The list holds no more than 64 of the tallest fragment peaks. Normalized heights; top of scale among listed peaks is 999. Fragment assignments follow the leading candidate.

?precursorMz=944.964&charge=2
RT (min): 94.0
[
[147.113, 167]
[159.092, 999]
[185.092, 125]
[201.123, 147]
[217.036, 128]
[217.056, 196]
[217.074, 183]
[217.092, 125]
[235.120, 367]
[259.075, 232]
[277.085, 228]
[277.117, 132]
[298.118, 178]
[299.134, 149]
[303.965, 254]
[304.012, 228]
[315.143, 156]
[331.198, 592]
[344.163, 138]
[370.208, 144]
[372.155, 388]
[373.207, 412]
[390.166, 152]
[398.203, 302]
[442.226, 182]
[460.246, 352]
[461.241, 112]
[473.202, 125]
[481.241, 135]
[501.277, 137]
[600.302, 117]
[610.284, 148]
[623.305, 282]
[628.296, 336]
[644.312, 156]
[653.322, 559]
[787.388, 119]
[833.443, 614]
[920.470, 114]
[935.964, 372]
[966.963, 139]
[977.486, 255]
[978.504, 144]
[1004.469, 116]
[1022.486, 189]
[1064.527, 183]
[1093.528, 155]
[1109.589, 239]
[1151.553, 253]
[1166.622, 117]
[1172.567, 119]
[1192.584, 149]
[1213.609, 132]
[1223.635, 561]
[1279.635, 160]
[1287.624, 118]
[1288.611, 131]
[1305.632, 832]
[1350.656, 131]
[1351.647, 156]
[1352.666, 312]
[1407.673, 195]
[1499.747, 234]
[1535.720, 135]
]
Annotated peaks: 147.113 (y1), 331.198 (y3), 460.246 (y4), 1109.589 (y10), 1166.622 (y11), 1223.635 (y12), 1352.666 (y13), 1499.747 (y14), 277.085 (b2), 390.166 (b3), 442.226 (y4-H2O), 259.075 (b2-H2O), 372.155 (b3-H2O), 935.964 (precursor-H2O 2+), 159.092 (imm. W)
What it could be:
1. EM[Oxidation]LFEGGPGPWVLEPSK, probability 0.99
Cleavages seen: 9 of 16
Protein: Nucleoporin 210 (NUP210, F1MPW7)
Position in protein: 663-679
Organism: Bos taurus
Precursor neutral mass: 1887.913 Da
Order not shown by the fragments: E1-M2, P8-L13, P15-S16

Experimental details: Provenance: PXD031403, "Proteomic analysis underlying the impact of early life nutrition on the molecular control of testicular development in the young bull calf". This sample is of Bos taurus origin. enzyme=trypsin. The spectra come from Q Exactive, and fragmentation was by HCD.